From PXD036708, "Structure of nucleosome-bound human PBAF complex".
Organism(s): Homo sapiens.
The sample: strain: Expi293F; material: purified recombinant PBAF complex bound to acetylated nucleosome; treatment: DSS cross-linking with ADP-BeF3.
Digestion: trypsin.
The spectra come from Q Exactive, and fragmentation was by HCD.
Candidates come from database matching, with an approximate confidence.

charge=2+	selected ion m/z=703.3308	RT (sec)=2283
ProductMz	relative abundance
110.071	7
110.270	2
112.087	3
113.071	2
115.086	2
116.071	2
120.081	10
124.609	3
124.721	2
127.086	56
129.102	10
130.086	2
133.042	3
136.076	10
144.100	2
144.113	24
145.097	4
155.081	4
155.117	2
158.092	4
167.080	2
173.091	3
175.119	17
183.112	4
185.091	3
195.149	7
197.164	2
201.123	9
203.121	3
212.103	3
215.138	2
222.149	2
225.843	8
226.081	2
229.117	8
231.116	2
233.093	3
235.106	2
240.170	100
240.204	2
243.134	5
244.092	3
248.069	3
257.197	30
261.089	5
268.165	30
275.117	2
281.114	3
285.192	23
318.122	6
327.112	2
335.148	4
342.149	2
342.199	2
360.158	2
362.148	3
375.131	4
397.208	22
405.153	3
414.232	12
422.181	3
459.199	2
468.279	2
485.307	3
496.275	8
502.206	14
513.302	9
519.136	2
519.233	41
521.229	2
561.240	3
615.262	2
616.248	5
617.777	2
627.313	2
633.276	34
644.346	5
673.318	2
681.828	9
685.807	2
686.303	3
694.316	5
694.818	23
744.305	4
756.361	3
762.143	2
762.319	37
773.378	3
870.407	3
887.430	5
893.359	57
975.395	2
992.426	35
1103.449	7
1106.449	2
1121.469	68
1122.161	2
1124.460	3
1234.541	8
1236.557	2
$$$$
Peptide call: [Carbamyl]-KIEVMENPSC[Carbamidomethyl]R - favoured or K[Carbamyl]IEVMENPSC[Carbamidomethyl]R - outside chance
The site of the modification is ambiguous.
Taxon: Homo sapiens; Neutral mass: 1404.647 Da
Peak annotations for the first candidate:
| m/z | ion |
|---|---|
| 112.087 | imm R-17 |
| 133.042 | imm C(cam) |
| 144.113 | a1 |
| 158.092 | y1-17 |
| 167.080 | internal PS-18 |
| 175.119 | y1 |
| 185.091 | internal PS |
| 201.123 | internal EV-28 |
| 203.121 | internal VM-28 |
| 212.103 | internal NP |
| 215.138 | internal IE-28 |
| 226.081 | internal EN-18 |
| 229.117 | internal EV |
| 231.116 | internal VM |
| 233.093 | internal ME-28 |
| 243.134 | internal IE |
| 244.092 | internal EN |
| 248.069 | internal SC[Carbamidomethyl] |
| 257.197 | a2 |
| 261.089 | internal ME |
| 268.165 | b2-17 |
| 285.192 | b2 |
| 318.122 | y2-17 |
| 335.148 | y2 |
| 342.149 | internal EVM-18 |
| 342.199 | internal IEV |
| 360.158 | internal EVM |
| 375.131 | internal MEN |
| 397.208 | b3-17 |
| 405.153 | y3-17 |
| 414.232 | b3 |
| 422.181 | y3 |
| 485.307 | a4 |
| 496.275 | b4-17 |
| 502.206 | y4-17 |
| 513.302 | b4 |
| 519.233 | y4 |
| 561.240 | y9^2 |
| 615.262 | y5-18 |
| 616.248 | y5-17 |
| 617.777 | y10^2 |
| 627.313 | b5-17 |
| 633.276 | y5 |
| 644.346 | b5 |
| 694.818 | prec-17^2 |
| 744.305 | y6-18 |
| 756.361 | b6-17 |
| 762.319 | y6 |
| 773.378 | b6 |
| 870.407 | b7-17 |
| 887.430 | b7 |
| 893.359 | y7 |
| 975.395 | y8-17 |
| 992.426 | y8 |
| 1103.449 | y9-18 |
| 1121.469 | y9 |